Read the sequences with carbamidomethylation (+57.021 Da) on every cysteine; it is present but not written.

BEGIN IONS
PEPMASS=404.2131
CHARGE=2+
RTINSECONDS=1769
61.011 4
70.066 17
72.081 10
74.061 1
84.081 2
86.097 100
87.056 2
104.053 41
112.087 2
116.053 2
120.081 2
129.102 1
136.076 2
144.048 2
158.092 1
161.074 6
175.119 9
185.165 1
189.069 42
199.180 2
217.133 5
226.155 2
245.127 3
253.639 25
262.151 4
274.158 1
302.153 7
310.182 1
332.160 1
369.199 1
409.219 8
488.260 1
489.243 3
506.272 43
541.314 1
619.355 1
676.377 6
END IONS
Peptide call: MGLPFSR (confidence 0.99)
Modifications: none
Calculated monoisotopic mass: 806.4109 Da
Precursor mass error: +0.9 ppm
Share of listed intensity explained: 90%
Species: Aliivibrio salmonicida
Neutral mass: 806.412 Da
Stretches of unproven order: none
Annotation:
mz,ion
70.066,imm. P
86.097,imm. L/I
104.053,imm. M
112.087,imm. R-NH3
120.081,imm. F
158.092,y1-NH3
161.074,a2
175.119,y1
189.069,b2
245.127,y2-NH3
253.639,y4++
262.151,y2
274.158,a3
302.153,b3
310.182,y5++
332.160,int PFS
409.219,y3
488.260,y4-H2O
489.243,y4-NH3
506.272,y4
619.355,y5
676.377,y6

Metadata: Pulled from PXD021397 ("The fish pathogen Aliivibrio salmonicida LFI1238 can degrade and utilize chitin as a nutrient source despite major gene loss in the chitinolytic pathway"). Origin (species): Aliivibrio salmonicida LFI1238. Sample conditions: strain: LFI1238; medium: minimal medium with 1% beta-chitin as sole carbon source; time: mid-exponential phase. Proteins were subjected to digestion with trypsin. MS/MS on Q Exactive, fragmentation by HCD.